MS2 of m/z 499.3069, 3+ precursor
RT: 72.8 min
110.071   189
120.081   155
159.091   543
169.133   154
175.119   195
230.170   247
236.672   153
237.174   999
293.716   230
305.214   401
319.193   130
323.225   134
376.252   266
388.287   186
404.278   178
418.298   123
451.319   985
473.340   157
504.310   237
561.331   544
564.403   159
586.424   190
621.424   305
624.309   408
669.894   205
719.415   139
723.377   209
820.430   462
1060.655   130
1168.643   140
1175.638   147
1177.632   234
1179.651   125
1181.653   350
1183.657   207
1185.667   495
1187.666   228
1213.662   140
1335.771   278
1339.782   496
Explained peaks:
* 175.12 = y1 +R
* 1060.66 = y6
* 159.09 = immonium W
* 305.21 = cleaved tag
Rank 1: [TMTpro]-MGWIK[TMTpro]PR - 90%
Error: -0.1 ppm; Matched intensity: 11%; Cleavages seen: 2 of 6; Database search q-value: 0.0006; Protein: Ribosome biogenesis protein BOP1 (Bop1, P97452); Protein positions: 251-257; Residues the ladder does not order: G2-P6

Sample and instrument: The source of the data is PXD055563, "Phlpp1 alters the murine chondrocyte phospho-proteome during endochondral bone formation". The sample originates from Mus musculus. Recorded for this sample: material: chondrocytes; extract: total protein (unenriched); fraction: 03. Cleaved with trypsin. Acquired on Orbitrap Fusion Lumos.